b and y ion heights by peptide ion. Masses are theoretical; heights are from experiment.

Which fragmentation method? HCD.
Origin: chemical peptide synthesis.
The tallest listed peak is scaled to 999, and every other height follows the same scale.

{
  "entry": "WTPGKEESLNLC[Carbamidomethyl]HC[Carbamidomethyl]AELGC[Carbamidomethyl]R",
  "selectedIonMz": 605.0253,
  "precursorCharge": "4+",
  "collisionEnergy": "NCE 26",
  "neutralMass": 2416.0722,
  "peak_mz": [288.134, 392.171, 501.716, 505.255, 581.731, 634.298, 638.273, 659.298, 678.305, 695.295, 705.335, 710.656, 744.338, 748.327, 751.837, 795.353, 859.874, 865.365, 924.395, 1002.424, 1016.953],
  "y": [150, 40, 20, 30, 40, 20, 40, 20, 40, 80, 60, 999, 80, 20, 20, 30, 30, 30, 40, 10, 20],
  "assignment": ["b2", "y3", "y8^2", "y4", "y9^2", "y5", "y10^2", "y16^3", "y17^3", "y11^2", "y6", "y18^3", "y19^3", "b19^3", "y12^2", "y13^2", "y14^2", "y7", "y15^2", "y8", "y17^2"]
}

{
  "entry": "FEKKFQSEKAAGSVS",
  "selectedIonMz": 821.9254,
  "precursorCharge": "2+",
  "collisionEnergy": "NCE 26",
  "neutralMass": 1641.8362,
  "peak_mz": [205.118, 277.118, 405.213, 420.209, 491.246, 533.308, 612.325, 619.341, 619.822, 647.843, 676.354, 680.377, 683.870, 719.870, 748.384, 769.404, 808.435, 835.416, 895.467, 963.474, 1024.510, 1110.543, 1152.605, 1223.642, 1238.638],
  "y": [20, 50, 40, 30, 40, 90, 40, 60, 30, 190, 110, 80, 330, 310, 80, 999, 110, 100, 30, 80, 70, 170, 60, 70, 120],
  "assignment": ["y2", "b2", "b3", "y5", "y6", "b4", "b10^2", "y7", "y12^2", "b11^2", "b12^2", "b5", "y13^2", "b13^2", "y8", "b14^2", "b6", "y9", "b7", "y10", "b8", "y11", "b9", "b10", "y12"]
}

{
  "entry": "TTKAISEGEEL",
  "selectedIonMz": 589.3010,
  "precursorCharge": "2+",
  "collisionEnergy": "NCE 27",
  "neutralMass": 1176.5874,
  "peak_mz": [132.102, 203.103, 261.145, 394.711, 402.235, 447.209, 459.232, 515.319, 523.754, 576.251, 602.351, 663.283, 731.393, 776.367, 788.415, 917.457, 975.499, 1046.500],
  "y": [430, 140, 280, 40, 200, 90, 220, 629, 290, 70, 110, 330, 240, 50, 150, 999, 200, 679],
  "assignment": ["y1", "b2", "y2", "b8^2", "b4", "y4", "b9^2", "b5", "b10^2", "y5", "b6", "y6", "b7", "y7", "b8", "b9", "y9", "b10"]
}

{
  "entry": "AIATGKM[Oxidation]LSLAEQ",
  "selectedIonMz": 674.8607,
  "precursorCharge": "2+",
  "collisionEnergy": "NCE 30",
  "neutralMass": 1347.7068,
  "peak_mz": [147.076, 185.128, 256.166, 276.119, 345.186, 347.156, 357.213, 401.728, 414.235, 445.244, 460.240, 501.786, 537.305, 542.330, 547.272, 660.356, 689.365, 802.449, 889.481, 935.487, 992.508, 1002.565, 1073.602, 1093.556, 1164.593, 1202.645],
  "y": [999, 310, 120, 200, 20, 130, 50, 10, 20, 90, 30, 40, 30, 30, 70, 30, 40, 70, 210, 10, 60, 90, 110, 60, 110, 90],
  "assignment": ["y1", "b2", "b3", "y2", "b7^2", "y3", "b4", "b8^2", "b5", "b9^2", "y4", "b10^2", "b11^2", "b6", "y5", "y6", "b7", "b8", "b9", "y8", "y9", "b10", "b11", "y10", "y11", "b12"]
}

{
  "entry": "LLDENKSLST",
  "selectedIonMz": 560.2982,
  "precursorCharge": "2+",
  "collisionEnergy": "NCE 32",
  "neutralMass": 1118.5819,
  "peak_mz": [120.066, 207.098, 227.175, 342.202, 400.711, 471.245, 503.756, 535.309, 585.288, 649.352, 713.383, 778.394, 800.415, 893.421, 913.499, 1000.531, 1006.505],
  "y": [310, 340, 500, 130, 20, 20, 20, 140, 50, 170, 50, 180, 270, 999, 130, 30, 170],
  "assignment": ["y1", "y2", "b2", "b3", "b7^2", "b4", "y9^2", "y5", "b5", "y6", "b6", "y7", "b7", "y8", "b8", "b9", "y9"]
}

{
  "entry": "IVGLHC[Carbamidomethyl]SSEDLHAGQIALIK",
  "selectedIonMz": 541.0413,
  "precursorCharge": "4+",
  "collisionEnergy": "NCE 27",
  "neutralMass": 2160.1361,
  "peak_mz": [147.113, 213.160, 260.197, 475.793, 532.335, 589.848, 593.633, 631.328, 650.335, 683.358, 697.886, 741.402, 742.482, 802.878, 813.519, 821.417, 889.946, 894.939, 1098.488],
  "y": [40, 110, 20, 50, 160, 10, 160, 20, 999, 559, 20, 40, 50, 20, 70, 90, 20, 30, 10],
  "assignment": ["y1", "b2", "y2", "y9^2", "y10^2", "y11^2", "y16^3", "y17^3", "y18^3", "y19^3", "y13^2", "y14^2", "y7", "b15^2", "y8", "y15^2", "y16^2", "b17^2", "b10"]
}

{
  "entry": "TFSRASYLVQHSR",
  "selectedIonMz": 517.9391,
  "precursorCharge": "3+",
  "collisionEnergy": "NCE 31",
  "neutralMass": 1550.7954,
  "peak_mz": [175.119, 200.109, 249.123, 262.151, 264.138, 313.672, 325.666, 370.214, 399.210, 407.198, 451.746, 463.740, 513.274, 527.268, 563.294, 577.304, 608.831, 626.337, 645.833, 650.326, 652.347, 725.881, 739.421, 813.389, 902.484, 926.473, 1025.542, 1153.600],
  "y": [110, 90, 40, 160, 50, 170, 30, 60, 539, 70, 10, 60, 20, 999, 20, 10, 10, 579, 10, 150, 410, 140, 100, 539, 10, 460, 120, 50],
  "assignment": ["y1", "y3^2", "b2", "y2", "y4^2", "y5^2", "b6^2", "y6^2", "y3", "b7^2", "y7^2", "b8^2", "b9^2", "y4", "b5", "b10^2", "y10^2", "y5", "b11^2", "b6", "y11^2", "y12^2", "y6", "b7", "y7", "b8", "b9", "b10"]
}

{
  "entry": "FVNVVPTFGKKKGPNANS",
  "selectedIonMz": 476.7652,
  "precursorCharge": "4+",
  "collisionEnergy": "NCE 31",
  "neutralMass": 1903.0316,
  "peak_mz": [106.050, 220.093, 247.144, 361.187, 449.246, 460.255, 500.780, 515.291, 574.315, 624.838, 673.365, 687.342, 722.899, 815.437, 1000.553, 1147.622],
  "y": [130, 20, 280, 759, 50, 420, 20, 10, 110, 120, 999, 30, 140, 30, 20, 20],
  "assignment": ["y1", "y2", "b2", "b3", "y13^3", "b4", "y10^2", "y15^3", "y11^2", "y12^2", "y13^2", "y7", "y14^2", "y8", "y10", "y11"]
}

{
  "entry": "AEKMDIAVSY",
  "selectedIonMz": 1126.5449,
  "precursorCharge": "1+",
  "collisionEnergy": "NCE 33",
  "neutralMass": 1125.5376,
  "peak_mz": [182.081, 201.087, 269.113, 329.182, 460.222, 575.249, 688.333, 759.371, 858.439, 926.465, 945.471],
  "y": [30, 60, 60, 170, 310, 999, 649, 609, 420, 60, 110],
  "assignment": ["y1", "b2", "y2", "b3", "b4", "b5", "b6", "b7", "b8", "y8", "b9"]
}

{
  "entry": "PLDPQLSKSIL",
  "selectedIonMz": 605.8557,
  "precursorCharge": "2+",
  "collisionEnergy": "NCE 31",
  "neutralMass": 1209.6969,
  "peak_mz": [132.102, 211.144, 245.186, 326.171, 440.250, 443.274, 460.313, 483.766, 540.308, 547.345, 551.282, 660.429, 664.366, 751.398, 879.493, 885.540, 966.525, 1000.567, 1113.651],
  "y": [90, 320, 70, 999, 40, 250, 90, 180, 40, 170, 110, 110, 160, 100, 90, 759, 100, 210, 80],
  "assignment": ["y1", "b2", "y2", "b3", "b8^2", "y8^2", "y4", "b9^2", "b10^2", "y5", "b5", "y6", "b6", "b7", "b8", "y8", "b9", "y9", "y10"]
}

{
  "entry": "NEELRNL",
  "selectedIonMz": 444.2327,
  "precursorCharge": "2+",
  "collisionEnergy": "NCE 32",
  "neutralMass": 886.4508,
  "peak_mz": [132.102, 244.093, 246.145, 373.135, 402.246, 515.330, 642.321, 644.373, 773.415],
  "y": [150, 170, 50, 70, 410, 849, 60, 999, 210],
  "assignment": ["y1", "b2", "y2", "b3", "y3", "y4", "b5", "y5", "y6"]
}

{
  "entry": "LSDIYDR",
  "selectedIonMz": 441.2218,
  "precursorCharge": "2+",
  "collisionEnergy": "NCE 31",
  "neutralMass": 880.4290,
  "peak_mz": [175.119, 201.123, 290.146, 316.150, 453.209, 566.293, 681.320, 768.352],
  "y": [400, 250, 60, 180, 519, 470, 689, 999],
  "assignment": ["y1", "b2", "y2", "b3", "y3", "y4", "y5", "y6"]
}

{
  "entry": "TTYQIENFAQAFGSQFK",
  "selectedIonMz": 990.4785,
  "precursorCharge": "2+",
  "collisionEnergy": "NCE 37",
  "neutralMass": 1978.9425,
  "peak_mz": [147.113, 203.103, 294.181, 366.166, 422.240, 494.225, 509.272, 566.293, 713.362, 784.399, 912.457, 983.495, 1130.563, 1244.606, 1373.648, 1486.733],
  "y": [159, 491, 507, 190, 254, 349, 444, 999, 809, 650, 222, 428, 190, 159, 159, 79],
  "assignment": ["y1", "b2", "y2", "b3", "y3", "b4", "y4", "y5", "y6", "y7", "y8", "y9", "y10", "y11", "y12", "y13"]
}